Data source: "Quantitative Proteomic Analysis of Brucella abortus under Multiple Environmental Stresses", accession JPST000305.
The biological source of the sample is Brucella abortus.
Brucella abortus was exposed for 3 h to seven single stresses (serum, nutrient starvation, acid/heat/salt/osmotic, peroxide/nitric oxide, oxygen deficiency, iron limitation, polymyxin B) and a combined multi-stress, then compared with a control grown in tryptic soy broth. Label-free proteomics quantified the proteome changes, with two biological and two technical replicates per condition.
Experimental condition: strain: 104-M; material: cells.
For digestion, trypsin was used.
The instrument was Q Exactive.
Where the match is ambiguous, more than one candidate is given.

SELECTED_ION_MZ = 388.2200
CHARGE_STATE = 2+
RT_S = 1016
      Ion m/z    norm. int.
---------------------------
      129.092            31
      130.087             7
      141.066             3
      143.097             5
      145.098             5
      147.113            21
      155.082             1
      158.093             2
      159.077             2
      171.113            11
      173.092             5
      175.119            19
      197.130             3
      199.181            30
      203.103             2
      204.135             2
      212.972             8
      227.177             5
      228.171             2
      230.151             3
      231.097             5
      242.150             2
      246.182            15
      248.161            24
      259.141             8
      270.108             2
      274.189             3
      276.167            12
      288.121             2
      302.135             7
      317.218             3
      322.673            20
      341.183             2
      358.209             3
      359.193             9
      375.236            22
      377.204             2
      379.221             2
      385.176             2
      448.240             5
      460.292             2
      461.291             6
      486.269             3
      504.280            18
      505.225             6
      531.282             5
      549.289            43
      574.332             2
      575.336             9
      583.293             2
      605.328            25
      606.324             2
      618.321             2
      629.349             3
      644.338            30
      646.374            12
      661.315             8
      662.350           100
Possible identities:
#1 IGTEVTR (99%)
Modifications: none; Formula: C32H58N10O12; Calculated monoisotopic mass: 774.4236 Da; Error: +2.4 ppm; Share of listed intensity explained: 49%; Bonds covered: 6 of 6; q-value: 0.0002; Species: Brucella abortus; Neutral mass: 774.425 Da; Order not shown by the fragments: none
Peak assignments:
m/z 662.35: y6
m/z 644.34: y6-H2O
m/z 605.33: y5
m/z 375.24: y3
m/z 322.67: y6-H2O²⁺
m/z 175.12: y1
m/z 504.28: y4
m/z 276.17: y2
m/z 171.11: b2
m/z 259.14: y2-NH3
m/z 231.10: internal-TE
m/z 358.21: y3-NH3
m/z 486.27: y4-H2O
m/z 141.07: internal-GT-H2O
m/z 203.10: internal-TE-CO
m/z 159.08: internal-GT
m/z 158.09: y1-NH3
m/z 270.11: internal-GTE-H2O
m/z 288.12: internal-GTE
Looks chimeric with: IITAETK, charge 2, m/z 388.23; its peaks: y1 147.11, b2 227.18, y2 248.16, y3 377.20, y4 448.24, y5 549.29, b6 629.35